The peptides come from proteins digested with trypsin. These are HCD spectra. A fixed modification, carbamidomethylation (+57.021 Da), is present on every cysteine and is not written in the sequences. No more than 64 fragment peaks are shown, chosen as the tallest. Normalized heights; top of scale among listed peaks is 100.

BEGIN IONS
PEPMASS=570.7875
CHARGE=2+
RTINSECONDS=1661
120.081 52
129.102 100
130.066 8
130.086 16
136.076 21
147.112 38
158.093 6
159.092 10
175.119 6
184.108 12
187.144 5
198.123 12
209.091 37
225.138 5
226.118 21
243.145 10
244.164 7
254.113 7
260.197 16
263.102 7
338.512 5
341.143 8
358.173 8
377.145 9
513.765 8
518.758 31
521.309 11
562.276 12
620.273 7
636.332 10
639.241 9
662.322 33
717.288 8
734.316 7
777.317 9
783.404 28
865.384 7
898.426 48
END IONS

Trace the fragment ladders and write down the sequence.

The precursor, m/z 570.7875 with charge state 2+, has neutral mass 1139.560 Da.

y series | from C-terminus | start H2O + H+ (19.018):
y1 147.112: +128.094 = K
y2 260.197: +113.085 = L/I
y4 521.309: +261.112 = a gap that fits F + N (order open)
y5 636.332: +115.023 = D
y6 783.404: +147.072 = F
y7 898.426: +115.022 = D
Delta mass, final y ion to intact peptide (MH+): 242.14 = a gap that fits E + L/I, or K + N (order open)

b series, read from the N-terminus, starting from a proton (1.007):
b2 243.145: +242.138 = a gap that fits E + L/I, or K + N (order open)
b3 358.173: +115.028 = D
b5 620.273: +262.100 = a gap that fits D + F, or M + M (order open)
b6 734.316: +114.043 = N
Step from the last b ion to MH+ less water: 388.24 = an unresolved gap

The complement of y 260.197 lies 147.06 from b 734.316: F

From these steps alone: [242.138 Da]DFDNFLK. L = Leu or Ile.

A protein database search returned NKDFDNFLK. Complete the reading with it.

NK weighs 242.138, for the gap of 242.138.
The peptide's calculated mass is 1139.561 Da.

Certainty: firm
Fragment matches: y1 (147.112), y2 (260.197), y4 (521.309), y5 (636.332), y6 (783.404), y7 (898.426), y8²⁺ (513.765), b2 (243.145), b3 (358.173), b5 (620.273), b6 (734.316), y1-H2O (129.102), y1-NH3 (130.086), b2-H2O (225.138), b2-NH3 (226.118), b3-NH3 (341.143), b6-NH3 (717.288), precursor-NH3²⁺ (562.276), int DF (263.102), int FDN (377.145), imm. F (120.081)